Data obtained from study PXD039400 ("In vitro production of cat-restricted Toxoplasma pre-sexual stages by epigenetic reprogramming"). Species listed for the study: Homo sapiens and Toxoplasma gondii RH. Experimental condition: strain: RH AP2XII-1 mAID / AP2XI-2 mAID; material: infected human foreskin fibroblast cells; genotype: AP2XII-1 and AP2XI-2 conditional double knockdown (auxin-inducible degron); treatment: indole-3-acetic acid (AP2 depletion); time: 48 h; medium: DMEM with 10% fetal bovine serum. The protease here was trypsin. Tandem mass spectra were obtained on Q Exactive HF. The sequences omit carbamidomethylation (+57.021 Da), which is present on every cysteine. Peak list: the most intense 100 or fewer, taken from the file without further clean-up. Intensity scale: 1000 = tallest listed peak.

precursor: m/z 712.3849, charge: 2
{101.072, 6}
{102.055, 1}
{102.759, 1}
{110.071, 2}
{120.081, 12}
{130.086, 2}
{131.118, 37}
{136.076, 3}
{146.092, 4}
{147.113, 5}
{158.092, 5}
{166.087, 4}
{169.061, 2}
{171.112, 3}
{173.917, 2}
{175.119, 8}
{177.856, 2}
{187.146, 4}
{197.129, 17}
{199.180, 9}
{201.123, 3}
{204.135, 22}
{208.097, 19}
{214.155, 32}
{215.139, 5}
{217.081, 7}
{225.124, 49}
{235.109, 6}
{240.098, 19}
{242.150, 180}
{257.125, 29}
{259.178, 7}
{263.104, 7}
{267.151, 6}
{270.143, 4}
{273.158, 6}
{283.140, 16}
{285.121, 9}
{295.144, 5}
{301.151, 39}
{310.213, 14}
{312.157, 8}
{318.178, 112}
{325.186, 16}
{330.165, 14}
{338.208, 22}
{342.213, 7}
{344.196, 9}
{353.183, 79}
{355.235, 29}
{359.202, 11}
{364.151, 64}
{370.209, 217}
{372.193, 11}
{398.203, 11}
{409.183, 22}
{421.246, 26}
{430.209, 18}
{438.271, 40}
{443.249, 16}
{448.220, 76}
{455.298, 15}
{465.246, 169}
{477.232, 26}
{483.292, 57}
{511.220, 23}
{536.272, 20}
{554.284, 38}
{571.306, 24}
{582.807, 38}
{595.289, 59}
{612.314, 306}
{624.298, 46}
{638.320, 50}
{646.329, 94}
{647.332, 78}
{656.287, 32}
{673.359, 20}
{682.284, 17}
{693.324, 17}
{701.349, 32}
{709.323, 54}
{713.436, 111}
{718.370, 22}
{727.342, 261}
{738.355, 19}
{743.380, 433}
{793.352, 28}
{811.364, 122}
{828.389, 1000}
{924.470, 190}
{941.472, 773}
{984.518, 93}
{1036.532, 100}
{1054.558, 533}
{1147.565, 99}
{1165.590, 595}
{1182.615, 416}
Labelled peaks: 101.072 = immonium Q | 120.081 = immonium F | 130.086 = y1-17 | 147.113 = y1 | 187.146 = internal IT-28 | 197.129 = internal IT-18 | 204.135 = y2 | 214.155 = a2 | 215.139 = internal IT | 217.081 = internal TD | 225.124 = b2-17 | 235.109 = internal DF-28 | 242.150 = b2 | 257.125 = internal QQ | 263.104 = internal DF | 267.151 = internal FF-28 | 295.144 = internal FF | 301.151 = y3-17 | 312.157 = internal ITD-18 | 318.178 = y3 | 330.165 = internal ITD | 342.213 = a3 | 353.183 = b3-17 | 355.235 = internal QLI | 364.151 = internal TDF | 370.209 = b3 | 443.249 = internal LITD | 448.220 = y4-17 | 455.298 = a4 | 465.246 = y4 | 477.232 = internal ITDF | 483.292 = b4 | 511.220 = internal TDFF | 582.807 = y10-18^2 | 595.289 = y5-17 | 612.314 = y5 | 727.342 = y6 | 811.364 = y7-17 | 828.389 = y7 | 941.472 = y8 | 1054.558 = y9 | 1165.590 = y10-17 | 1182.615 = y10
Candidate: IQQLITDFFNGK
Posterior probability: 99%
Mods: none; Chemical formula: C66H102N16O19; Calculated monoisotopic mass: 1422.7507 Da; Error: +3.2 ppm; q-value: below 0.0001; Species: Toxoplasma gondii